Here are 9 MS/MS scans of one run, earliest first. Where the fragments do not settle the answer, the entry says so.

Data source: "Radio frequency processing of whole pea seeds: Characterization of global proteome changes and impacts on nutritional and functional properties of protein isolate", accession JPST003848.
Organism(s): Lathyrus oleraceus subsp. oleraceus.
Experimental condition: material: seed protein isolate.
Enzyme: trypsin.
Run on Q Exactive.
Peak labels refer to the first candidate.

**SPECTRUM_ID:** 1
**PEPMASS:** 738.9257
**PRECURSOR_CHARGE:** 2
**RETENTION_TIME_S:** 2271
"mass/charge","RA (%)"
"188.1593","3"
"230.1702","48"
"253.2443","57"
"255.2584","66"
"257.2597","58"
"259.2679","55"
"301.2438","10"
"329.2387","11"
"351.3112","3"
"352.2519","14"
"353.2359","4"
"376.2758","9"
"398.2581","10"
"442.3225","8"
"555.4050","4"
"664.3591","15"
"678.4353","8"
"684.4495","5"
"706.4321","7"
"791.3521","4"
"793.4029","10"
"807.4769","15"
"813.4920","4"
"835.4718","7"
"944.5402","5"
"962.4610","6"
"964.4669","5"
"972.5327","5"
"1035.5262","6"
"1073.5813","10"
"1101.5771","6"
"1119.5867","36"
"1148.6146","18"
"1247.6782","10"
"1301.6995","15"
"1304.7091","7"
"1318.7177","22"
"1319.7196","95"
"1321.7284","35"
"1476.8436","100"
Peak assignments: 230.1702 [intact tag], 301.2438 [a1], 329.2387 [b1], 376.2758 [y1], 442.3225 [b2], 555.4050 [b3], 684.4495 [b4], 793.4029 [y4], 807.4769 [a5], 835.4718 [b5], 944.5402 [a6], 972.5327 [b6], 1035.5262 [y6], 1073.5813 [a7], 1101.5771 [b7], 1148.6146 [y7], 1476.8436 [parent]
Peptide call: [+229.1629]-VLLEEHEK[+229.1629] and a sodium ion in place of a proton (+21.982 Da), position not fixed by the fragments
How sure: low, 40%
Could also be: none
Measured neutral mass: 1475.837 Da

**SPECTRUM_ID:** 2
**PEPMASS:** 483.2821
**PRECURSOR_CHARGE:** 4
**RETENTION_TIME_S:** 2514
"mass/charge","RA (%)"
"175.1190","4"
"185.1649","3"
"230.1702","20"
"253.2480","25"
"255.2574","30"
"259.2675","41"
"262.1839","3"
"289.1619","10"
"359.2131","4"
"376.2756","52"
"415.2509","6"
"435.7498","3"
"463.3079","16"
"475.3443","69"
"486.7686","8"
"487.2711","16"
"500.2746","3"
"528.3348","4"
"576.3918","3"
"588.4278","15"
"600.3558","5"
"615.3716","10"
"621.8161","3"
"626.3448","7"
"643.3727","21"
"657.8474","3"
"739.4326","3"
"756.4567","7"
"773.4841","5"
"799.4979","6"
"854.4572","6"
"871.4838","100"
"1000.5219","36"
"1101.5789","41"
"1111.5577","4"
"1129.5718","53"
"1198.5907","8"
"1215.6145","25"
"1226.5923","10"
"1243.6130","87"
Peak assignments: 230.1702 [intact tag], 376.2756 [y1], 475.3443 [y2], 588.4278 [y3], 615.3716 [a3], 626.3448 [b3-NH3], 643.3727 [b3], 739.4326 [b4-NH3], 756.4567 [b4], 854.4572 [b5-NH3], 871.4838 [b5], 1000.5219 [b6], 1101.5789 [a7], 1111.5577 [b7-H2O], 1129.5718 [b7], 1215.6145 [a8], 1226.5923 [b8-NH3], 1243.6130 [b8]
Peptide call: [+229.1629]-RQEIN[+0.9840]EENVIVK[+229.1629]
How sure: very high, 98%
Could also be: none
Precursor mass error: +2.9 ppm | Measured neutral mass: 1929.099 Da

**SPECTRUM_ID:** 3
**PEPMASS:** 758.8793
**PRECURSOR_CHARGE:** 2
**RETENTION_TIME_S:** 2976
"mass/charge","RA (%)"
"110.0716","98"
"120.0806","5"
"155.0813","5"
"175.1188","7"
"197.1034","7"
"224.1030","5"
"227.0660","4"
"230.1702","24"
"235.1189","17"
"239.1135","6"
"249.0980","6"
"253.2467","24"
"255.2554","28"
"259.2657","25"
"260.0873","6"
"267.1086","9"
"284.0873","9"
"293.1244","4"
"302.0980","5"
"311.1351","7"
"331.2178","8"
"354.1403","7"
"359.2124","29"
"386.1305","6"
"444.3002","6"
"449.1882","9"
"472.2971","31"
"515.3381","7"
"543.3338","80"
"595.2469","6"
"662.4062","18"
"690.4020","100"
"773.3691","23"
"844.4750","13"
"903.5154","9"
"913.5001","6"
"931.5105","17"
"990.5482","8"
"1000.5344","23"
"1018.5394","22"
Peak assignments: 110.0716 [imm. H], 120.0806 [imm. F], 155.0813 [internal PG], 230.1702 [intact tag], 239.1135 [internal HE-CO], 249.0980 [internal HE-H2O], 267.1086 [internal HE], 331.2178 [a1], 354.1403 [internal SHE], 359.2124 [b1], 444.3002 [a2], 472.2971 [b2], 515.3381 [a3], 543.3338 [b3], 595.2469 [internal PGSSHE], 662.4062 [a4], 690.4020 [b4], 844.4750 [b6], 903.5154 [a7], 913.5001 [b7-H2O], 931.5105 [b7], 990.5482 [a8], 1000.5344 [b8-H2O], 1018.5394 [b8]
Peptide call: [+229.1629]-ELAFPGSSHEVD
How sure: very high, 99%
Could also be: none
Precursor mass error: +2.1 ppm | Measured neutral mass: 1515.744 Da

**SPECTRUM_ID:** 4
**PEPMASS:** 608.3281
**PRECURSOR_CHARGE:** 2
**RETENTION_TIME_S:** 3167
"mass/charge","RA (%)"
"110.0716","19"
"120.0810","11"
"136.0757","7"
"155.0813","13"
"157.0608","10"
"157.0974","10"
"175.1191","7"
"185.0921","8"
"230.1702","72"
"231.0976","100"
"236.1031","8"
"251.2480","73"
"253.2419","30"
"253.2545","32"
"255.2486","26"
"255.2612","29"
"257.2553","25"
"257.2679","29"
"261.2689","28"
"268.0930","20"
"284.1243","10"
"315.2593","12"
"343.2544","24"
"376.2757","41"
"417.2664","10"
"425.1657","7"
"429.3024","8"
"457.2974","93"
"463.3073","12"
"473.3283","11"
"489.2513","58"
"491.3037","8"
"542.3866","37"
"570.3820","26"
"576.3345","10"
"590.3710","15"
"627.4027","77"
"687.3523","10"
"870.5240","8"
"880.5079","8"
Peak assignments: 230.1702 [intact tag], 231.0976 [y2], 315.2593 [a1], 343.2544 [b1], 429.3024 [a2], 457.2974 [b2], 542.3866 [a3], 570.3820 [b3], 627.4027 [b4], 880.5079 [b7-H2O]
Peptide call: [+229.1629]-LNIGPSSSPD
How sure: very high, 98%
Could also be: none
Precursor mass error: +5.8 ppm | Measured neutral mass: 1214.642 Da

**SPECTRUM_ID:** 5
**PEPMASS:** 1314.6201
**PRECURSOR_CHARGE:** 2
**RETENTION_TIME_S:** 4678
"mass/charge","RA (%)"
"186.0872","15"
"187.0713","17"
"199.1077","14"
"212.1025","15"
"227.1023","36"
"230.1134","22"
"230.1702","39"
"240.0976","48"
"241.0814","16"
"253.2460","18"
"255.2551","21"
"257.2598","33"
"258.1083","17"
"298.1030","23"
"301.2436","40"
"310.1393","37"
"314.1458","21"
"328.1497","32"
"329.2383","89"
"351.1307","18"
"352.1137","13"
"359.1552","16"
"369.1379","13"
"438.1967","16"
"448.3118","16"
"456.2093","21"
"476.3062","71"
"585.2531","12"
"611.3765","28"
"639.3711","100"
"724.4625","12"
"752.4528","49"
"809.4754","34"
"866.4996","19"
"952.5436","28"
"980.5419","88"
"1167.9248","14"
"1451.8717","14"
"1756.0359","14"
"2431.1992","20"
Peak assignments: 186.0872 [y2-H2O], 187.0713 [y2-NH3], 199.1077 [internal PE-CO], 212.1025 [internal NP], 227.1023 [internal PE], 230.1134 [internal TQ], 230.1702 [intact tag], 240.0976 [internal QE-H2O], 258.1083 [internal QE], 301.2436 [a1], 310.1393 [internal PET-H2O], 314.1458 [y3-H2O], 328.1497 [internal PET], 329.2383 [b1], 359.1552 [internal ETQ], 448.3118 [a2], 456.2093 [internal PETQ], 476.3062 [b2], 585.2531 [internal PETQE], 611.3765 [a3], 639.3711 [b3], 724.4625 [a4], 752.4528 [b4], 809.4754 [b5], 866.4996 [b6], 952.5436 [a7], 980.5419 [b7]
Peptide call: [+229.1629]-VFYLGGNPETEFPETQEEQQG
How sure: high, 90%
Could also be: none
Precursor mass error: +1.0 ppm | Measured neutral mass: 2627.226 Da

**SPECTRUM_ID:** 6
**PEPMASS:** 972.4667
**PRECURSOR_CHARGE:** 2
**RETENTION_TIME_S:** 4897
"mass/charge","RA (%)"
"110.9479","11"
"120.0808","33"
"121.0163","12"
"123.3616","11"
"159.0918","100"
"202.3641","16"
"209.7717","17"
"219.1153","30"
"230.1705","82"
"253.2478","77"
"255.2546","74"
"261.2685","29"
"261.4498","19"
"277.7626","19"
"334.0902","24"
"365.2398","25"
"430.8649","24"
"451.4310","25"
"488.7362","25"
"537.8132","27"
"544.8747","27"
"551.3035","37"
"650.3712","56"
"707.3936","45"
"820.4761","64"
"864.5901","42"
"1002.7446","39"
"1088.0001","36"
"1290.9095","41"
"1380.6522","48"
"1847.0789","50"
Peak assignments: 159.0918 [imm. W], 230.1705 [intact tag], 365.2398 [a1], 551.3035 [b3], 650.3712 [b4], 707.3936 [b5], 820.4761 [b6], 1380.6522 [b11]
Peptide call: [+229.1629]-YTGVGLNSEDDWM[+15.9949]VL
How sure: moderate, 70%
Could also be: [+229.1629]-YTGVGLNSEDDW[+15.9949]MVL (very low, 15%)
Too few site-determining ions to place the modification firmly.
Measured neutral mass: 1942.919 Da

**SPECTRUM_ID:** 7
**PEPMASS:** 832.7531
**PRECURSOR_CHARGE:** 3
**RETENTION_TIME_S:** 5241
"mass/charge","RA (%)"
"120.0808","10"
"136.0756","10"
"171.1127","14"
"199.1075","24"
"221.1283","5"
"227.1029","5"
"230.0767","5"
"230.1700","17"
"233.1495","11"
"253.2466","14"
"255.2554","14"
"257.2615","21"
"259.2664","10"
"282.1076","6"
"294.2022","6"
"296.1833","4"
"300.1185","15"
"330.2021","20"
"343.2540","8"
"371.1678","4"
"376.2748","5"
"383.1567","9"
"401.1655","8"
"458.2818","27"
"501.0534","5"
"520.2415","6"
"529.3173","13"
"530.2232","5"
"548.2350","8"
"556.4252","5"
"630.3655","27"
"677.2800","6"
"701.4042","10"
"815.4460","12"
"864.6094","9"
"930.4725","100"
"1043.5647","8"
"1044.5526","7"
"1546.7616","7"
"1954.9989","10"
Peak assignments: 120.0808 [imm. F], 136.0756 [imm. Y], 171.1127 [internal PT-CO], 199.1075 [internal PT], 230.0767 [internal ND], 230.1700 [intact tag], 233.1495 [y2], 282.1076 [internal PSD-H2O], 300.1185 [internal PSD], 330.2021 [y3], 343.2540 [b1], 401.1655 [internal PSDT], 458.2818 [b2], 529.3173 [b3], 548.2350 [internal PSDTF], 630.3655 [b4], 677.2800 [internal PSDTFE], 701.4042 [b5], 815.4460 [b6], 930.4725 [b7], 1043.5647 [b8]
Peptide call: [+229.1629]-LDATANDIPSDTFEVQGYPTL
How sure: very high, 99%
Could also be: none
Precursor mass error: +4.2 ppm | Measured neutral mass: 2495.237 Da

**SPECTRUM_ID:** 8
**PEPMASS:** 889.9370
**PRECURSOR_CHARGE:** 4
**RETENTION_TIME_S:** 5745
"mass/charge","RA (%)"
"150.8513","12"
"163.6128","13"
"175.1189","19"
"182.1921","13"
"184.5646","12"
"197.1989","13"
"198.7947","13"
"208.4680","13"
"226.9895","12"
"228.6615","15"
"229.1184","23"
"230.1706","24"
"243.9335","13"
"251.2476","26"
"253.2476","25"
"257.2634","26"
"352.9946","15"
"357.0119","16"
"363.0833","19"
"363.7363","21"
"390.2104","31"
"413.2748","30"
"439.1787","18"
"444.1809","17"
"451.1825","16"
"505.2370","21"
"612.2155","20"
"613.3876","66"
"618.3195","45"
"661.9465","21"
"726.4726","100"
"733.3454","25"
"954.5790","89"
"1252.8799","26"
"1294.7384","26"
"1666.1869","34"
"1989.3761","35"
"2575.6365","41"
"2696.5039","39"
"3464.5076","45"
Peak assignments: 175.1189 [y1], 230.1706 [intact tag], 390.2104 [y3], 505.2370 [y4], 613.3876 [b4], 618.3195 [y5], 726.4726 [b5], 733.3454 [y6], 954.5790 [b7]
Peptide call: [+229.1629]-LVGNIVEILEMNPEDEAEEDGANIDLDSQR
How sure: high, 90%
Could also be: none
Precursor mass error: +2.8 ppm | Taxon: Pisum sativum | Measured neutral mass: 3555.719 Da

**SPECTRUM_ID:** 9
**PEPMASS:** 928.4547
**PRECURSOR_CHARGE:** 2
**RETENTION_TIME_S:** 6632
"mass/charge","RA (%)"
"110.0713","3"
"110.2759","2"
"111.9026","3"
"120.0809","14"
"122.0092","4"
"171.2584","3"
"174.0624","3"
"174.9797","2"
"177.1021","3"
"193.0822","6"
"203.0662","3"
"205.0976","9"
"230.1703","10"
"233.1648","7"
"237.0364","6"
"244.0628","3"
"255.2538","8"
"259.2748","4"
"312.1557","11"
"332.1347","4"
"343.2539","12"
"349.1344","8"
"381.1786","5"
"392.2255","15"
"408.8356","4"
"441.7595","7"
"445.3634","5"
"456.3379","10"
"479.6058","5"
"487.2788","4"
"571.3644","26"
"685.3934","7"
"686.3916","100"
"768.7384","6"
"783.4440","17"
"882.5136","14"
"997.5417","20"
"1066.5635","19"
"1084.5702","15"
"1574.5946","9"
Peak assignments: 120.0809 [imm. F], 177.1021 [internal FG-CO], 193.0822 [y2], 203.0662 [internal DS], 205.0976 [internal FG], 230.1703 [intact tag], 237.0364 [internal C[+45.9877]S], 312.1557 [internal DPV], 343.2539 [b1], 456.3379 [b2], 571.3644 [b3], 686.3916 [b4], 783.4440 [b5], 882.5136 [b6], 997.5417 [b7], 1066.5635 [b8-H2O], 1084.5702 [b8]
Peptide call: [+229.1629]-LLDDPVDSIIFGC[+45.9877]SS
How sure: high, 90%
Could also be: none
Taxon: Pisum sativum | Measured neutral mass: 1854.895 Da